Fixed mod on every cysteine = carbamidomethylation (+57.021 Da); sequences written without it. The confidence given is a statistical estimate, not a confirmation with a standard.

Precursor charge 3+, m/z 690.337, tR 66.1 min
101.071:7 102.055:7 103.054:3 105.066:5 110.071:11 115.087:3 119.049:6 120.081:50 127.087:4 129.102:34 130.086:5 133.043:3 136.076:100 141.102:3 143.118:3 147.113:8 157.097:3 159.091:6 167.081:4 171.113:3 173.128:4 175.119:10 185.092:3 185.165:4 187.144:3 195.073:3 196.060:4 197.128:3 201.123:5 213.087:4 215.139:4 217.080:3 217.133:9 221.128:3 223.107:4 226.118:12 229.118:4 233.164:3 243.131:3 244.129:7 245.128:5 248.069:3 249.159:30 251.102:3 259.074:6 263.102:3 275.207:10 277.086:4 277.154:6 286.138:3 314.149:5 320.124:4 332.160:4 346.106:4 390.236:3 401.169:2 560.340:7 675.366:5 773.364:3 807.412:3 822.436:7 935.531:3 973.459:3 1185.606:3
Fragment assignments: 102.055: Imm-E, 120.081: Imm-F, 129.102: y1-H2O, 130.086: y1-NH3, 136.076: Imm-Y, 143.118: GL-CO internal, 147.113: y1, 157.097: SP-CO internal, 167.081: SP-H2O internal, 171.113: GL internal, 185.092: SP internal, 201.123: LD-CO internal, 217.133: PF-CO internal, 223.107: SY-CO internal, 229.118: LD internal, 244.129: DK internal, 245.128: PF internal, 249.159: a2, 251.102: SY internal, 259.074: EM[+15.9949]-H2O internal, 263.102: FD internal, 275.207: y2, 277.086: EM[+15.9949] internal, 277.154: b2, 286.138: DGL internal, 314.149: SPF-H2O internal, 320.124: FDG internal, 332.160: SPF internal, 390.236: y3, 401.169: DGLD internal, 560.340: y5, 675.366: y6, 822.436: y7, 935.531: y8, 1185.606: y10
Potential peptides:
1. YIEM[+15.9949]SPFSYLFDGLDKK (99%)
Modifications: oxidation on M4
Elemental formula: C97H141N19O29S
Calculated monoisotopic mass: 2067.9863 Da
Precursor neutral mass: 2067.989 Da

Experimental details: Digest: trypsin. MS2 fragmentation method: HCD.